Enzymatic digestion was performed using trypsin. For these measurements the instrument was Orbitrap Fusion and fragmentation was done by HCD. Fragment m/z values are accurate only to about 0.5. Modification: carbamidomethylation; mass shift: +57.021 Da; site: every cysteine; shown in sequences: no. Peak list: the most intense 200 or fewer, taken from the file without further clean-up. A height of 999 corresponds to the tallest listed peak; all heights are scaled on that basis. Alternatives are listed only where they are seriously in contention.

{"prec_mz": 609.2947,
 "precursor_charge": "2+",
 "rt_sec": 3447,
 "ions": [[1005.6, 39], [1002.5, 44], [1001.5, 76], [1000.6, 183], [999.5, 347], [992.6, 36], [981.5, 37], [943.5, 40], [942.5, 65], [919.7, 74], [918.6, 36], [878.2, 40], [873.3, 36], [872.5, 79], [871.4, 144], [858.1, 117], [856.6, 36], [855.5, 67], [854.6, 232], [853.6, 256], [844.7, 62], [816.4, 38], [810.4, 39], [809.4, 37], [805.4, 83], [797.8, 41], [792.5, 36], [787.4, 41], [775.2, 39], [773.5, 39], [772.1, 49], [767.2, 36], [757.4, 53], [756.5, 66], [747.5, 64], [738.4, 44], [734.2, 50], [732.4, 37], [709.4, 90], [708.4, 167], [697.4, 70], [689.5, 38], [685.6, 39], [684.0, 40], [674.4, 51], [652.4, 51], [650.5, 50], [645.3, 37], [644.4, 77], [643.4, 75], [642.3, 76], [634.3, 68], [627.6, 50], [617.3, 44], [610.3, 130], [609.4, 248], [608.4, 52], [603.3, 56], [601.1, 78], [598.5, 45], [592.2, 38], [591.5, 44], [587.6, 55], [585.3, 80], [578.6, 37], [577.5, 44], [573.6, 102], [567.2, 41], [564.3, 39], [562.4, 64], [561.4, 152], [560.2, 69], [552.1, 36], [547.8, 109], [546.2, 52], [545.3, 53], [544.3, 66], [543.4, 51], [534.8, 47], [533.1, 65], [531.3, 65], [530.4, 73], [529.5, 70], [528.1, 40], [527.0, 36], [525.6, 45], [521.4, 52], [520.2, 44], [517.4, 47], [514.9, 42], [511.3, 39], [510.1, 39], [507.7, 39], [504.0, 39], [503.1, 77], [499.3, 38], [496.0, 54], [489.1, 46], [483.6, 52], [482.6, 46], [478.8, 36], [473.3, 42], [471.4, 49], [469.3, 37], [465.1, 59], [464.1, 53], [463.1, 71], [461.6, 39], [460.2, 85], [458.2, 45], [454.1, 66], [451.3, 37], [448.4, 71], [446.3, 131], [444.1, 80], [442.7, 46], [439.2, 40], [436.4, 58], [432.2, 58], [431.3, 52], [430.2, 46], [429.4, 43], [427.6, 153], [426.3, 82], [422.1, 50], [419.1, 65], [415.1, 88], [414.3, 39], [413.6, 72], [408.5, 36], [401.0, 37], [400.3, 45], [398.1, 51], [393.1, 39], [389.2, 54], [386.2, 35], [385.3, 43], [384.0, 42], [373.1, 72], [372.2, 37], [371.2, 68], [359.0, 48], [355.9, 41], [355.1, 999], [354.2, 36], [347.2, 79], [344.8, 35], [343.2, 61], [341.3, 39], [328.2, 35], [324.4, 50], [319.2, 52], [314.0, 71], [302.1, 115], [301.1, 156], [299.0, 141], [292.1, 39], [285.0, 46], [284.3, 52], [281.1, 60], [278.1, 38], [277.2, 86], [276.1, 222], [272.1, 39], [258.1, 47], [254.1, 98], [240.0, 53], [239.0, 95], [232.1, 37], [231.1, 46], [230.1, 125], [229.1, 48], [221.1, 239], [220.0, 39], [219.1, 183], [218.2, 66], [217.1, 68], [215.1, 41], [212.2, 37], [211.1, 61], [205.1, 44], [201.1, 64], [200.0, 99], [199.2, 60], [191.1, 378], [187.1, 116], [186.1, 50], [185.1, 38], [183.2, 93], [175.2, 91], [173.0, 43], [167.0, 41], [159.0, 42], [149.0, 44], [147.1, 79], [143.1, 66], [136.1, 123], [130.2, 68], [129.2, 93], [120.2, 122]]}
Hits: {"AFGAYFN[Deamidated]GLEK": "very strong, 98%"}
Molecular formula: C58H80N12O17 | Mass error: -1.3 ppm | Explained intensity: 25% | Residues the ladder does not order: A1-F2, G3-A4, G8-K11
Fragment ions: 355.1 (y6++) | 191.1 (a2) | 999.5 (y9) | 276.1 (y2 or b3) | 219.1 (b2) | 1000.6 (y9 iso1) | 708.4 (y6) | 561.4 (y5) | 871.4 (y7) | 446.3 (y4) | 136.1 (immonium Y) | 120.2 (immonium F) | 129.2 (y1-H2O) | 709.4 (y6 iso1) | 872.5 (y7 iso1) | 347.2 (b4) | 562.4 (y5 iso1) | 319.2 (a4)